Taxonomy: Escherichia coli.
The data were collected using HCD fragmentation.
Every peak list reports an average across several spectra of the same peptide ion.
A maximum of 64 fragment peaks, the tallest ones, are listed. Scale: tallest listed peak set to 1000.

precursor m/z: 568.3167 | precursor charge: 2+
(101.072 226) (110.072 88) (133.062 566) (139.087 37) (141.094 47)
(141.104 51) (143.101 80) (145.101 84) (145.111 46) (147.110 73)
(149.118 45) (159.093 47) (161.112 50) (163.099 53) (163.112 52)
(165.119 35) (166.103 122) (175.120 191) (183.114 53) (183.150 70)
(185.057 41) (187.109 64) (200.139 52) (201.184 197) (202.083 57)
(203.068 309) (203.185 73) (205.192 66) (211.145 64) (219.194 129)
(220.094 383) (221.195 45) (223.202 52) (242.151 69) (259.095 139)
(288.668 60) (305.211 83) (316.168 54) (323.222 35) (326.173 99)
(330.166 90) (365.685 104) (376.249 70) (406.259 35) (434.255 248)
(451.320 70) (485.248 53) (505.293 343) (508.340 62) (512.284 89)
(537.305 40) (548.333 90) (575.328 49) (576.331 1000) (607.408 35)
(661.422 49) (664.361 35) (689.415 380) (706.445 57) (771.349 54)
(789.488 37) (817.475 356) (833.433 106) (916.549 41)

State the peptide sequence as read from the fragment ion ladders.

The precursor ion at m/z 568.3167 carries charge 2+, so its neutral mass is 1134.619 Da.

Series: b; read from: N-terminus; start: a proton (1.007):
b1 434.255: +433.248 = E with the terminal +304.21
b2 505.293: +71.038 = A
b3 576.331: +71.038 = A
b4 689.415: +113.084 = L/I
b5 817.475: +128.060 = Q
b6 916.549: +99.074 = V
Gap from the last b ion to MH+ - H2O: 201.07 = a gap that could be N + S

Sequence with mass gaps: [iTRAQ8plex]-EAALQV[201.07 Da]. Read L as L or I.

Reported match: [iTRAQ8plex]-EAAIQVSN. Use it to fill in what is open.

SN accounts for the 201.07 gap (calc. 201.075).
The peptide's calculated mass is 1134.619 Da.

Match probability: 0.99
Assigned peaks: 101.072 [Q immonium], 133.062 [y1], 187.109 [int(VS)], 202.083 [y2-H2O], 203.068 [y2-NH3], 220.094 [y2], 242.151 [int(IQ)], 305.211 [tag ion], 406.259 [a1], 434.255 [b1], 505.293 [b2], 548.333 [a3], 576.331 [b3], 661.422 [a4], 689.415 [b4], 789.488 [a5], 817.475 [b5], 916.549 [b6]